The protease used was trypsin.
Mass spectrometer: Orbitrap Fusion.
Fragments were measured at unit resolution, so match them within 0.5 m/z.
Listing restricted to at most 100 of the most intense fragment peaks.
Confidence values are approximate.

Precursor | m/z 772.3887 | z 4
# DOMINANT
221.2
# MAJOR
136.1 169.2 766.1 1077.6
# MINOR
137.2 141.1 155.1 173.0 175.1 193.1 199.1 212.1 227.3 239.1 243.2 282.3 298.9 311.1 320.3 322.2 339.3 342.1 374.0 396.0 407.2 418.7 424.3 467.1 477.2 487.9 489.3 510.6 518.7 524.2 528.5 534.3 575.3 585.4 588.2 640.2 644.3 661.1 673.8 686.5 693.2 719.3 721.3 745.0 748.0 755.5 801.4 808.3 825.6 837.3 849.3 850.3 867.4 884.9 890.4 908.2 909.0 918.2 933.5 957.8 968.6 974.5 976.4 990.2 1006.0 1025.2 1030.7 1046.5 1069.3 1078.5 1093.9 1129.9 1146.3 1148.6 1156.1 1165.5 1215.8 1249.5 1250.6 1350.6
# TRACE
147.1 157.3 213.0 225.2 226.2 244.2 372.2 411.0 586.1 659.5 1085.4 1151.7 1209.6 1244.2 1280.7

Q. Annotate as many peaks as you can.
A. 175.1 [y1+], 322.2 [y2+], 721.3 [y6+], 933.5 [y8+], 1148.6 [y11+], 1249.5 [y12+], 1350.6 [y13+], 908.2 [y17++], 1025.2 [y19++], 1093.9 [y20++], 221.2 [b2+], 320.3 [b3+], 193.1 [a2+], 1077.6 [y10+ or b22++], 136.1 [immonium Y], 1250.6 [y12+ iso1]

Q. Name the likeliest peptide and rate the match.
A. YGVPALGTAAHAYTLLHTTASGPDEQAAFR (confidence 99%)